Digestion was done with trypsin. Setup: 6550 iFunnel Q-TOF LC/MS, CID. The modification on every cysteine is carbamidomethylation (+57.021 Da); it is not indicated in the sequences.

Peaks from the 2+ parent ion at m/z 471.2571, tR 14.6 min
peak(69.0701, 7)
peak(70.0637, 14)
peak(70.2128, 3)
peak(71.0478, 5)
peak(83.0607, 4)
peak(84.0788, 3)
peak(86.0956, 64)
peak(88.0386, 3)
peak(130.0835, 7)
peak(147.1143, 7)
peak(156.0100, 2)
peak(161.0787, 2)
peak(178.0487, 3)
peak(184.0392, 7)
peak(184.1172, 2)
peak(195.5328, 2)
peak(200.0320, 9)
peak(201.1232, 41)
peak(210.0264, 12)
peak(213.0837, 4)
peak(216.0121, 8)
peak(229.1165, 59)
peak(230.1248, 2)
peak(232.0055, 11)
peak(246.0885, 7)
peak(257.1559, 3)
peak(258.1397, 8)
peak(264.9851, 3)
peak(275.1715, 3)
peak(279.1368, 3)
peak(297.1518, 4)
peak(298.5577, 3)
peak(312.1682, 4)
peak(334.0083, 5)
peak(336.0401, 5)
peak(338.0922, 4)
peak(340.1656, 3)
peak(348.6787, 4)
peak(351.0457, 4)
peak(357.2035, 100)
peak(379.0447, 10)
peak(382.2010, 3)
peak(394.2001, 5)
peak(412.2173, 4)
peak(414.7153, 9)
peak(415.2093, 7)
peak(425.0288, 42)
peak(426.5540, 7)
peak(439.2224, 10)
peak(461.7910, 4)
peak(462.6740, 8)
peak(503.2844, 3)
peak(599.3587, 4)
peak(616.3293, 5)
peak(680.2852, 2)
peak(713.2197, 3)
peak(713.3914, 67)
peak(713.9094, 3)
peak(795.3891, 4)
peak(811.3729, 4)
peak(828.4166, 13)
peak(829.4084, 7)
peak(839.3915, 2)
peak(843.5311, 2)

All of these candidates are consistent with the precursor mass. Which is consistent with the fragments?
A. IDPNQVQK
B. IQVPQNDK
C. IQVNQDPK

A, that is, IDPNQVQK.

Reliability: strong
Interpreted peaks: imm. P = 70.0637, imm. L/I = 86.0956, imm. D = 88.0386, y1 = 147.1143, a2 = 201.1232, b2 = 229.1165, y2-NH3 = 258.1397, y2 = 275.1715, y6++ = 357.2035, y7++ = 414.7153, y5 = 616.3293, y6 = 713.3914, b7 = 795.3891, y7 = 828.4166